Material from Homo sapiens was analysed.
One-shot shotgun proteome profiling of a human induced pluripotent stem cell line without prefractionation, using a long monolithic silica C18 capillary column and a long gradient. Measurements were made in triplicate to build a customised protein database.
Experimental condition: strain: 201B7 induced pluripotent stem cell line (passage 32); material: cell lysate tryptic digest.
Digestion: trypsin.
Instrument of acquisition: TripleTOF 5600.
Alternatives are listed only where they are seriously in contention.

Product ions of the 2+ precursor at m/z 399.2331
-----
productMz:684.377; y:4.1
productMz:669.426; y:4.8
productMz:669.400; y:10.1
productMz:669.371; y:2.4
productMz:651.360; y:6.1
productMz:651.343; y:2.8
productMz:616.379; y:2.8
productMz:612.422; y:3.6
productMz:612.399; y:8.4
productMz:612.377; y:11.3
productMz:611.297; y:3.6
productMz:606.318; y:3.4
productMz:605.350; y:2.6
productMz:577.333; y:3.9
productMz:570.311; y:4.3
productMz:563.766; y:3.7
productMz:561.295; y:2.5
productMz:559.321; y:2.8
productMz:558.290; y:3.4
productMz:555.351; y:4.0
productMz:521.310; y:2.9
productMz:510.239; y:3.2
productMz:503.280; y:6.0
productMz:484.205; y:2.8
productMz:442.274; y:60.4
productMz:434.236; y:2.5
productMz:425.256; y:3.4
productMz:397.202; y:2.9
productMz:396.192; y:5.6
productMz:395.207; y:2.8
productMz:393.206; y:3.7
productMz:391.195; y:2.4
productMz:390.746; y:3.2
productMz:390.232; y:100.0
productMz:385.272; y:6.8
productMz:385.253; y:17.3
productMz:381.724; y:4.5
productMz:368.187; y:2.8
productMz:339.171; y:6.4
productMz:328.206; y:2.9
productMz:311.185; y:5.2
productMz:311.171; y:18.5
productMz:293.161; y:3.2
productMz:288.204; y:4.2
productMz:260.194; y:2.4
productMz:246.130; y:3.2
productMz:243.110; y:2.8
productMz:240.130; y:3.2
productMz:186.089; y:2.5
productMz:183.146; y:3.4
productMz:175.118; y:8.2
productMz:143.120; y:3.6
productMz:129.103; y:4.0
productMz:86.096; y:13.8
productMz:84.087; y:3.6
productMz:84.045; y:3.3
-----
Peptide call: QGGLGPIR
P(correct): 99%
Chemical formula: C34H60N12O10 | Precursor mass error: -4.9 ppm | Explained intensity: 63% | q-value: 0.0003 | Protein match: Peroxiredoxin-4 (PRDX4, Q13162) | Organism: Homo sapiens | Order not shown by the fragments: none
Assigned peaks:
-----
productMz:684.377; y:4.1; label:unassigned
productMz:669.426; y:4.8; label:unassigned
productMz:669.400; y:10.1; label:y7
productMz:669.371; y:2.4; label:unassigned
productMz:651.360; y:6.1; label:unassigned
productMz:651.343; y:2.8; label:unassigned
productMz:616.379; y:2.8; label:unassigned
productMz:612.422; y:3.6; label:unassigned
productMz:612.399; y:8.4; label:unassigned
productMz:612.377; y:11.3; label:y6
productMz:611.297; y:3.6; label:unassigned
productMz:606.318; y:3.4; label:b7-NH3
productMz:605.350; y:2.6; label:b7-H2O
productMz:577.333; y:3.9; label:unassigned
productMz:570.311; y:4.3; label:unassigned
productMz:563.766; y:3.7; label:unassigned
productMz:561.295; y:2.5; label:unassigned
productMz:559.321; y:2.8; label:unassigned
productMz:558.290; y:3.4; label:unassigned
productMz:555.351; y:4.0; label:y5
productMz:521.310; y:2.9; label:unassigned
productMz:510.239; y:3.2; label:unassigned
productMz:503.280; y:6.0; label:unassigned
productMz:484.205; y:2.8; label:unassigned
productMz:442.274; y:60.4; label:y4
productMz:434.236; y:2.5; label:unassigned
productMz:425.256; y:3.4; label:y4-NH3
productMz:397.202; y:2.9; label:unassigned
productMz:396.192; y:5.6; label:b5-NH3
productMz:395.207; y:2.8; label:b5-H2O
productMz:393.206; y:3.7; label:unassigned
productMz:391.195; y:2.4; label:unassigned
productMz:390.746; y:3.2; label:unassigned
productMz:390.232; y:100.0; label:parent-H2O++
productMz:385.272; y:6.8; label:unassigned
productMz:385.253; y:17.3; label:y3
productMz:381.724; y:4.5; label:unassigned
productMz:368.187; y:2.8; label:unassigned
productMz:339.171; y:6.4; label:b4-NH3
productMz:328.206; y:2.9; label:unassigned
productMz:311.185; y:5.2; label:unassigned
productMz:311.171; y:18.5; label:unassigned
productMz:293.161; y:3.2; label:unassigned
productMz:288.204; y:4.2; label:y2
productMz:260.194; y:2.4; label:unassigned
productMz:246.130; y:3.2; label:unassigned
productMz:243.110; y:2.8; label:b3
productMz:240.130; y:3.2; label:unassigned
productMz:186.089; y:2.5; label:b2
productMz:183.146; y:3.4; label:unassigned
productMz:175.118; y:8.2; label:y1
productMz:143.120; y:3.6; label:unassigned
productMz:129.103; y:4.0; label:unassigned
productMz:86.096; y:13.8; label:imm(L/I)
productMz:84.087; y:3.6; label:unassigned
productMz:84.045; y:3.3; label:imm(Q-NH3)
-----